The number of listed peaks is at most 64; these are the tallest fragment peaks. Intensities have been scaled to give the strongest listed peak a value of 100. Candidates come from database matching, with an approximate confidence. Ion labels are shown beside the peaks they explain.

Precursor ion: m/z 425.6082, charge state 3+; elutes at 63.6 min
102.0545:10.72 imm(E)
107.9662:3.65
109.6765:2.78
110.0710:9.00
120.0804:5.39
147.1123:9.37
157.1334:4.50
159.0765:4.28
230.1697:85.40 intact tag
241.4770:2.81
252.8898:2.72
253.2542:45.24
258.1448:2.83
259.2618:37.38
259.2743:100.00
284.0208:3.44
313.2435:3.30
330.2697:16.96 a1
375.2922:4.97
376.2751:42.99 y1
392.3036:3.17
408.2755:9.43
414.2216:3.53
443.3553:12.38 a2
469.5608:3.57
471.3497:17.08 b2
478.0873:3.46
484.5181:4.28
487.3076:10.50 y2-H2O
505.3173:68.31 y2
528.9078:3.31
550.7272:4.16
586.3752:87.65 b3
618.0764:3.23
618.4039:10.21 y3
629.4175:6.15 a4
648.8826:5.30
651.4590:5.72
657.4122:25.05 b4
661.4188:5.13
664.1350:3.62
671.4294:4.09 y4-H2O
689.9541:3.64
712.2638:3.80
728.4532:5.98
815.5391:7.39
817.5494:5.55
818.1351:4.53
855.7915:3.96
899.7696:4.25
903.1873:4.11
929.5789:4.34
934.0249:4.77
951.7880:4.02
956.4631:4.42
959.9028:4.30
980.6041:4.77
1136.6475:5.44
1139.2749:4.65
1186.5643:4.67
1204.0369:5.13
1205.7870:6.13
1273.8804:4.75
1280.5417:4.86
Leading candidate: K[+229.1629]IDALEK[+229.1629], 75%

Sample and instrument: The sample material stems from Mytilus galloprovincialis. Hemolymph pools centrifuged into hemocytes and serum; urea/thiourea/CHAPS lysis, acetone precipitation, TCEP/IAA, trypsin digestion; TMT-10plex labelling (5 control, 5 infected), high-pH reversed-phase fractionation into 8 fractions; nanoLC-MS/MS on LTQ-Orbitrap Elite. The protease used was trypsin. These spectra were measured on LTQ Orbitrap Elite.